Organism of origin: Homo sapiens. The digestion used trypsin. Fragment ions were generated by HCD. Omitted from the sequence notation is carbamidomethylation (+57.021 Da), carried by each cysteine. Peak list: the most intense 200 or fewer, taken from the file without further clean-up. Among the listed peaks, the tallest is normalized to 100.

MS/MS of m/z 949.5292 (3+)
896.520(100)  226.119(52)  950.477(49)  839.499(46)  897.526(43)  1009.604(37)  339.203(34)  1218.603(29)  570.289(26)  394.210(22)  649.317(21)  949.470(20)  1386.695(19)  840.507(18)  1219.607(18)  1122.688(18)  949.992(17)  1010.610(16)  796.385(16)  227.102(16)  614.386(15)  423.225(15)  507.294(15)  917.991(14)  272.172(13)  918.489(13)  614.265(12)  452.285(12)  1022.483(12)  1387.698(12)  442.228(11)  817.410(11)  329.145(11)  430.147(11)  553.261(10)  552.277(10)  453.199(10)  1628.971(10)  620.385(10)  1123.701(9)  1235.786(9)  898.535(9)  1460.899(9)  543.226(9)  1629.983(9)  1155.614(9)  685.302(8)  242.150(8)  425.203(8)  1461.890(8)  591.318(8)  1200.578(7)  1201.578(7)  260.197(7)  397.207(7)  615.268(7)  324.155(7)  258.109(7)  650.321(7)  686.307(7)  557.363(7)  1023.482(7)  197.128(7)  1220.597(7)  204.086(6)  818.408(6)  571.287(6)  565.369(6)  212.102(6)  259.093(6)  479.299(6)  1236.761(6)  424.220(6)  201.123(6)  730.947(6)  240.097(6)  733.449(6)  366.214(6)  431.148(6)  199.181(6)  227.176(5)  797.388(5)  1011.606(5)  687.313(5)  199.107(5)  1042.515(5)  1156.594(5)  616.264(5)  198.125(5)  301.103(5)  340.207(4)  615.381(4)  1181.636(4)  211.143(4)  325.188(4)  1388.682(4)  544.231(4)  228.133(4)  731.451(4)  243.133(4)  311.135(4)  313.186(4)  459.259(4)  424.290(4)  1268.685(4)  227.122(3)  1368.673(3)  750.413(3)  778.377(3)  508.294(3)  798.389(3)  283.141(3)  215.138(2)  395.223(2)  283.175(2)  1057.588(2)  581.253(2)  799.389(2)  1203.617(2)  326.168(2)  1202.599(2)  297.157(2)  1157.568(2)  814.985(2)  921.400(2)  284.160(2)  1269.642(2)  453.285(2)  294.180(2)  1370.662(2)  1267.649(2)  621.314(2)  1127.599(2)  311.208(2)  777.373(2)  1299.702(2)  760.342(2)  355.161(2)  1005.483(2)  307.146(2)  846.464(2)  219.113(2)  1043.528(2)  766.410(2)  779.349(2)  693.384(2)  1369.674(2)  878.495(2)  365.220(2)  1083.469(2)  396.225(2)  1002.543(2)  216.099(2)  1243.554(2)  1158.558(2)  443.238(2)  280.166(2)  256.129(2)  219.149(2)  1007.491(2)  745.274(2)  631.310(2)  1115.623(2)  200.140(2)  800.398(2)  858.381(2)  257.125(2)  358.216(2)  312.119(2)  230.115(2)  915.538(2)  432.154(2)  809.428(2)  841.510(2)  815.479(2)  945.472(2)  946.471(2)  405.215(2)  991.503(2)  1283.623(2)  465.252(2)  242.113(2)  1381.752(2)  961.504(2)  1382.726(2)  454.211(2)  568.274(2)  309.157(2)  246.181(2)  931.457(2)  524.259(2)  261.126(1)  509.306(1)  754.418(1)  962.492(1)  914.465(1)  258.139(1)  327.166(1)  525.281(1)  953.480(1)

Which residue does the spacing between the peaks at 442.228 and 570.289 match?
Difference 128.061, in line with glutamine (Q) (residue mass 128.059).

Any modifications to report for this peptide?
None to report.

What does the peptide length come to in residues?
It has 27 residues.

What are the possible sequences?
1) QEALQPEPEPVPAPQLLLGPQGPSLIK | 99%

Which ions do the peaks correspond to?
- y9, 896.520
- QP internal, 226.119
- y8, 839.499
- y9 isotope, 897.526
- y10, 1009.604
- LQP internal, 339.203
- b11, 1218.603
- b5, 570.289
- PAPQ internal, 394.210
- PEPEPV internal, 649.317
- b13, 1386.695
- y8 isotope, 840.507
- b11 isotope, 1219.607
- y11, 1122.688
- y10 isotope, 1010.610
- b7, 796.385
- PE internal, 227.102
- y6, 614.386
- PEPV internal, 423.225
- PAPQL internal, 507.294
- PQLL internal, 452.285
- b9, 1022.483
- b13 isotope, 1387.698
- b4, 442.228
- b3, 329.145
- b5-NH3, 553.261
- b5-H2O, 552.277
- PEPE internal, 453.199
- y16, 1628.971
- y11 isotope, 1123.701
- y12, 1235.786
- y9 2nd isotope, 898.535
- y14, 1460.899
- y16 isotope, 1629.983
- LQ internal, 242.150
- b4-NH3, 425.203
- y14 isotope, 1461.890
- PEPVPA internal, 591.318
- b11-H2O, 1200.578
- b11-H2O isotope, 1201.578
- y2, 260.197
- PEP internal, 324.155
- b2, 258.109
- PEPEPV internal isotope, 650.321
- y5, 557.363
- b9 isotope, 1023.482
- PV internal, 197.128
- b5 isotope, 571.287
- PQLLL internal, 565.369
- b4-H2O, 424.220
- SL internal, 201.123
- y14++, 730.947
- b2-H2O, 240.097
- LL-CO internal, 199.181
- LL internal, 227.176
- b7 isotope, 797.388
- y10 2nd isotope, 1011.606
- PE-CO internal, 199.107
- QP-CO internal, 198.125
- LQP internal isotope, 340.207
- y14++ isotope, 731.451
- b3-H2O, 311.135
- ALQ internal, 313.186
- QP internal isotope, 227.122
- b13-H2O, 1368.673
- b7-H2O, 778.377
- PAPQL internal isotope, 508.294
- b7 2nd isotope, 798.389
- GPQ internal, 283.141
- b7 3rd isotope, 799.389
- EPV internal, 326.168
- APQ internal, 297.157
- y16++, 814.985
- PQLL internal isotope, 453.285
- PVP internal, 294.180
- QPE internal, 355.161
- b7-NH3, 779.349
- b13-H2O isotope, 1369.674
- PVPA internal, 365.220
- LGPQ internal, 396.225
- b3-NH3, 312.119
- a2, 230.115
- y8 2nd isotope, 841.510
- GPS internal, 242.113

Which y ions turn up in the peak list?
y2, y5, y6, y8, y9, y10, y11, y12, y14 and y16.

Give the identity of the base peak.
The identity of the m/z 896.520 peak is y9: the last 9 residues (GPQGPSLIK), charge 1+.